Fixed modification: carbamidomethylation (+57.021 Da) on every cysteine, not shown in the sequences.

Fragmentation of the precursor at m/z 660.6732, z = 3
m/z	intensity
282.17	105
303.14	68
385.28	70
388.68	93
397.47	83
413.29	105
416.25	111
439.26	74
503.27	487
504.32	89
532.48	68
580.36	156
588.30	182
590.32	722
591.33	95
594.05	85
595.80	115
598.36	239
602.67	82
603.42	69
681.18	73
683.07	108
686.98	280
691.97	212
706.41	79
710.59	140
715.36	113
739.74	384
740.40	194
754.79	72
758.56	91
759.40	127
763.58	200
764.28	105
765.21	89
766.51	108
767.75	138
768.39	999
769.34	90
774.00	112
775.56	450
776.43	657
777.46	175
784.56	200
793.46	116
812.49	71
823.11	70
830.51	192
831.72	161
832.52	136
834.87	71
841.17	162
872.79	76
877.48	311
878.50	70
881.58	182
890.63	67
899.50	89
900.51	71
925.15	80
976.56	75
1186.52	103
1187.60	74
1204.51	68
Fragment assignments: 303.14: y2+ | 416.25: y3+ | 503.27: y4+ | 590.32: y5+ | 776.43: y6+ | 388.68: y6++ | 877.48: y7+ | 439.26: y7++ | 532.48: y8++ | 691.97: y11++ | 784.56: y13++ | 841.17: y14++ | 890.63: y15++ | 413.29: b4+ | 598.36: b6+ | 1204.51: b11+ | 739.74: b13++ | 759.40: y6-NH3+ | 775.56: y13-H2O++ | 881.58: y15-H2O++ | 925.15: y16-H2O++ | 282.17: b3-H2O+ | 580.36: b6-H2O+ | 812.49: b8-H2O+ | 899.50: b9-H2O+ | 594.05: b11-H2O++ | 686.98: b12-H2O++ | 774.00: b14-H2O++ | 385.28: a4+ | 830.51: b8+ or b15-H2O++ | 504.32: y4+ iso1 | 591.33: y5+ iso1 | 777.46: y6+ iso1 | 878.50: y7+ iso1
Best candidate: ISVIGQTMSWTWSSLQR [99%]
Mods: none
Mass error: +2.2 ppm
Bonds covered: 11 of 16
Observed mass: 1978.998 Da
Order not shown by the fragments: I1-S2, G5-Q6, T7-S9, Q16-R17

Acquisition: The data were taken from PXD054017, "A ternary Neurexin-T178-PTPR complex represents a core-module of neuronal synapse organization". The study covers Mus musculus and Rattus norvegicus. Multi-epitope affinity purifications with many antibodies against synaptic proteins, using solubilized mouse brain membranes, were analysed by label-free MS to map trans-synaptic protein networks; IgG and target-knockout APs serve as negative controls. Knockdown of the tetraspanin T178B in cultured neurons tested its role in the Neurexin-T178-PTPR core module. Conditions of this sample: material: brain membrane fraction; treatment: affinity purification with anti-NRX1-3; method: Orbitrap Elite, CID top10. Digest: trypsin. The spectra were recorded with CID fragmentation. Fragment tolerance: 0.5 m/z.